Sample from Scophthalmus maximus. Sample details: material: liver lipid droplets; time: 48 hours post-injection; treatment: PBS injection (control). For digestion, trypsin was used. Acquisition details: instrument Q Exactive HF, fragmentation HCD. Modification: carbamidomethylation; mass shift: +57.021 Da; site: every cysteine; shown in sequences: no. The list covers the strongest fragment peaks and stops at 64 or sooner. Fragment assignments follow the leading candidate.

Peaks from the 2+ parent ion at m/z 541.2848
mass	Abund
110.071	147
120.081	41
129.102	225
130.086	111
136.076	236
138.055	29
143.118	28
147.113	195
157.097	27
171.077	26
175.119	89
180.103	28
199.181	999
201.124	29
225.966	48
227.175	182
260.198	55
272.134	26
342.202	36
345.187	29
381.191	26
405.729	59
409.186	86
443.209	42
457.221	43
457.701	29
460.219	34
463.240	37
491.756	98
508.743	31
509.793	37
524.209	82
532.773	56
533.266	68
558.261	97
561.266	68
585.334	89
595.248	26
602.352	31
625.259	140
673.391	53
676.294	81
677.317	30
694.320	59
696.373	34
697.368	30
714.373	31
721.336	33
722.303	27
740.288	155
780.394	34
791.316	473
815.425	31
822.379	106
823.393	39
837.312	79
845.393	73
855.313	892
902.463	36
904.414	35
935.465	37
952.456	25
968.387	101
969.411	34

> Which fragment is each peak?
* 110.071 = imm(H)
* 129.102 = a2
* 130.086 = y1-17
* 147.113 = y1
* 157.097 = b2
* 260.198 = y2
* 381.191 = a4
* 405.729 = y7(2+)
* 409.186 = b4
* 463.240 = y8(2+)
* 491.756 = y9(2+)
* 532.773 = prec-17(2+)
* 585.334 = y5-17
* 595.248 = b6
* 602.352 = y5
* 673.391 = y6
* 694.320 = b7
* 822.379 = b8
* 935.465 = b9

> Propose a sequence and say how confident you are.
VGDHADVQIK
Reliability: almost certain, 99%
Competing matches: none

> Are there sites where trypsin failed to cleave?
There are none.